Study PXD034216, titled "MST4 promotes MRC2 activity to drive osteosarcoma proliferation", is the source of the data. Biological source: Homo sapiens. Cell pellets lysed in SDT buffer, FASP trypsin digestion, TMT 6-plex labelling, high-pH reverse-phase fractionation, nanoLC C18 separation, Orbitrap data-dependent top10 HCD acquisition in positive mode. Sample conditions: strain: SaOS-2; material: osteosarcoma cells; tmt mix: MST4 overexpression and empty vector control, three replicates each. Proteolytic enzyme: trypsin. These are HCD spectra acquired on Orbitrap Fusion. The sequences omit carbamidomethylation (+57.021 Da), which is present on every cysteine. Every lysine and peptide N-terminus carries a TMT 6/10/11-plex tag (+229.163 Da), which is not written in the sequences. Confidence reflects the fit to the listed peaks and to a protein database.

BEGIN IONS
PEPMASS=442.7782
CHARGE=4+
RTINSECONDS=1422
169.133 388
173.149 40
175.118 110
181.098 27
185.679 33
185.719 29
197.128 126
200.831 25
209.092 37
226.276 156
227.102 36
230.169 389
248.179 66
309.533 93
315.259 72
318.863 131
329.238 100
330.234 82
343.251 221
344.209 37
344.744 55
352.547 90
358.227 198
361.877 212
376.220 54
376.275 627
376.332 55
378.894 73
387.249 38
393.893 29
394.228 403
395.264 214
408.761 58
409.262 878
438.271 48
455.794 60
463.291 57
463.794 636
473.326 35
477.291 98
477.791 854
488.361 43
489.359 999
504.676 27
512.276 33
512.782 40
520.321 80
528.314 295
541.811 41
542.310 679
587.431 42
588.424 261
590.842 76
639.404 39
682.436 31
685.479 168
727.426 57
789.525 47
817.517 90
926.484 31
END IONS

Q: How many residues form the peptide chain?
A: The peptide has 9 residues.

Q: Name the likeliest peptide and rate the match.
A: KTEHEPVIK
Reliability: 99%

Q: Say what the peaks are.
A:
int. PV-CO: 169.133
int. PV: 197.128
int. EP-H2O: 209.092
int. EP: 227.102
cleaved tag: 230.169
b4^3+: 318.863
b2^2+: 344.744
b5^3+: 361.877
y1: 376.275
b6^3+: 394.228
b3^2+: 409.262
prec-H2O^4+: 438.271
b4^2+: 477.791
y2: 489.359
b5^2+: 542.310
b1: 587.431
y3: 588.424
b6^2+: 590.842
y4: 685.479
a3: 789.525
b3: 817.517

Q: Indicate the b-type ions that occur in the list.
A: b1, b2, b3, b4, b5 and b6.

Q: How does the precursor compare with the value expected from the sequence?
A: A theoretical m/z of 442.7789 puts the error at -1.5 ppm.

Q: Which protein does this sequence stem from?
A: Transcription initiation factor TFIID subunit 1 (TAF1, P21675), residues 391 to 399.

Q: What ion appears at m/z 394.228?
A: m/z: 394.228 | Ion: b6^3+ | Description: the first 6 residues (KTEHEP), charge 3+